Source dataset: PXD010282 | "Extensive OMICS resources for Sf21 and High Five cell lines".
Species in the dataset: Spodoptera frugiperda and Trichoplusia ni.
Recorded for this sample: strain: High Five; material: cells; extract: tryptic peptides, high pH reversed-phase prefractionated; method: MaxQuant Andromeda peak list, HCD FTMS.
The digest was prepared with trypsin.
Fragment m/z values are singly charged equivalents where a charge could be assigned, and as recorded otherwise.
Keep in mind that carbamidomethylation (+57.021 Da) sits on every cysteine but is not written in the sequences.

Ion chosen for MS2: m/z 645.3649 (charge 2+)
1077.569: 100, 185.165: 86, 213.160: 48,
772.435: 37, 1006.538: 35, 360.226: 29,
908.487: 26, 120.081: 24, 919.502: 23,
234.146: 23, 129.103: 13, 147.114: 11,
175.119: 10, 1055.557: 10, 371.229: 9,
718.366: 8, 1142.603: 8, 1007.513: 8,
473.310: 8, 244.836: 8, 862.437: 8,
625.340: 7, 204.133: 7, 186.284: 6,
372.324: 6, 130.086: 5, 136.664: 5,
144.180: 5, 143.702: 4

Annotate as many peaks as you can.
- 120.081: F immonium
- 129.103: y1-H2O
- 130.086: y1-NH3
- 147.114: y1
- 185.165: a2
- 204.133: y2
- 213.160: b2
- 360.226: y4
- 371.229: b4
- 473.310: y5
- 772.435: y8
- 919.502: y9
- 1006.538: y10
- 1077.569: y11

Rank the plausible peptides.
VIASFGNQIGVGK (confident, 99%)